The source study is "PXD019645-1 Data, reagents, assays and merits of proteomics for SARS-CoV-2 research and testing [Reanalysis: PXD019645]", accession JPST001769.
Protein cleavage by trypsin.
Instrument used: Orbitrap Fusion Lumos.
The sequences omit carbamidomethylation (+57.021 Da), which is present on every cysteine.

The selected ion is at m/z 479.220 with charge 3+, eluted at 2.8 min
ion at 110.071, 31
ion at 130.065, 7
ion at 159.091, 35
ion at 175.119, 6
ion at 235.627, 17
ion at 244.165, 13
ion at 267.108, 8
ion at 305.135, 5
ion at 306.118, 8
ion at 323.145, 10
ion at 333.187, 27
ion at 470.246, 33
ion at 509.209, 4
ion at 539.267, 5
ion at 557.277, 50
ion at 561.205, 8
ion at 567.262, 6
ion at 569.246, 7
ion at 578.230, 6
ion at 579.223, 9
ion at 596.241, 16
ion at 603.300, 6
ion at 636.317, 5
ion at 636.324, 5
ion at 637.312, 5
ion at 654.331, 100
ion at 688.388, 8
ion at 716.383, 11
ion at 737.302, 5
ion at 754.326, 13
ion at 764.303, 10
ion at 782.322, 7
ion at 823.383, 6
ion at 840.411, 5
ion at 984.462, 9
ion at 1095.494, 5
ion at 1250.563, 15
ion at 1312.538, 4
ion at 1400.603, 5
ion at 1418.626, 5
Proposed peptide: ANHEGSWPSHGTR
How sure: 0.99
Modifications: none
Chemical formula: C60H86N22O20
Share of listed intensity explained: 81%
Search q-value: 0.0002
Residues the ladder does not order: A1-N2, G11-T12
Peak identities:
ion at 110.071, 31 immonium H
ion at 130.065, 7 ?
ion at 159.091, 35 immonium W
ion at 175.119, 6 y1
ion at 235.627, 17 y4²⁺
ion at 244.165, 13 ?
ion at 267.108, 8 HE internal
ion at 305.135, 5 b3-H2O
ion at 306.118, 8 b3-NH3
ion at 323.145, 10 b3
ion at 333.187, 27 y3
ion at 470.246, 33 y4
ion at 509.209, 4 b5
ion at 539.267, 5 y5-H2O
ion at 557.277, 50 y5
ion at 561.205, 8 ?
ion at 567.262, 6 ?
ion at 569.246, 7 ?
ion at 578.230, 6 b6-H2O
ion at 579.223, 9 ?
ion at 596.241, 16 b6
ion at 603.300, 6 ?
ion at 636.317, 5 ?
ion at 636.324, 5 y6-H2O
ion at 637.312, 5 ?
ion at 654.331, 100 y6
ion at 688.388, 8 ?
ion at 716.383, 11 ?
ion at 737.302, 5 ?
ion at 754.326, 13 a7
ion at 764.303, 10 b7-H2O
ion at 782.322, 7 b7
ion at 823.383, 6 y7-NH3
ion at 840.411, 5 y7
ion at 984.462, 9 y9
ion at 1095.494, 5 y10-H2O
ion at 1250.563, 15 y11
ion at 1312.538, 4 ?
ion at 1400.603, 5 ?
ion at 1418.626, 5 ?